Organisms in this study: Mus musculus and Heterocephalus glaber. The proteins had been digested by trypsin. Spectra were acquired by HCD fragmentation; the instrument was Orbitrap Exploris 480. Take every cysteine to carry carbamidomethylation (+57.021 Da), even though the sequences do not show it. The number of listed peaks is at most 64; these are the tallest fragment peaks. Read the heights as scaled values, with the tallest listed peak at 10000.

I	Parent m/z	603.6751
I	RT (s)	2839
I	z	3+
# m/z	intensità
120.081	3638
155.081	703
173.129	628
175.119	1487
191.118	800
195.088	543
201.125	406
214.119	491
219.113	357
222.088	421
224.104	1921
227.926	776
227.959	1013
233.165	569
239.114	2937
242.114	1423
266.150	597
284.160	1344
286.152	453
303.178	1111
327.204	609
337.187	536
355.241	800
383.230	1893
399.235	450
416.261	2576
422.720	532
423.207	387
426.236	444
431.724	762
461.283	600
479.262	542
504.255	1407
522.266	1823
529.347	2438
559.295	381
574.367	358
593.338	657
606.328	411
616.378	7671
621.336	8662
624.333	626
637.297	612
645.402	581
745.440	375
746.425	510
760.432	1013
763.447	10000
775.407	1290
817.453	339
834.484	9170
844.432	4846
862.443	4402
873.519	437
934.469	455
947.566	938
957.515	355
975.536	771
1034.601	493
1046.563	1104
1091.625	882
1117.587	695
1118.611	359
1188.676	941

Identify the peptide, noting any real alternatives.
1. THPSVVPGSIAFSLLQR (0.99)

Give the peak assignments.
175.119 y1
303.178 y2
416.261 y3
529.347 y4
616.378 y5
763.447 y6
834.484 y7
947.566 y8
1034.601 y9
1091.625 y10
1188.676 y11
239.114 b2
522.266 b5
621.336 b6
775.407 b8
862.443 b9
431.724 b9(2+)
975.536 b10
1046.563 b11
286.152 y2-NH3
399.235 y3-NH3
745.440 y6-H2O
746.425 y6-NH3
817.453 y7-NH3
504.255 b5-H2O
844.432 b9-H2O
422.720 b9-H2O(2+)
957.515 b10-H2O
479.262 b10-H2O(2+)
593.338 a6
155.081 int(PG)
173.129 int(SI-CO)
191.118 int(AF-CO)
201.125 int(SI)
219.113 int(AF)
224.104 int(PGS-H2O)
242.114 int(PGS)
266.150 int(PSV-H2O)
284.160 int(PSV)
383.230 int(PSVV)
426.236 int(PGSIA)
120.081 imm. F
Further peaks fit a co-eluting peptide: VAEEHAPSIVFIDEIDAIGTKR, 4+, precursor 603.32. Ions: y4 461.283, y5 574.367, b6 637.297, y6 645.402, y7 760.432, y8 873.519, b9 934.469, y10 1117.587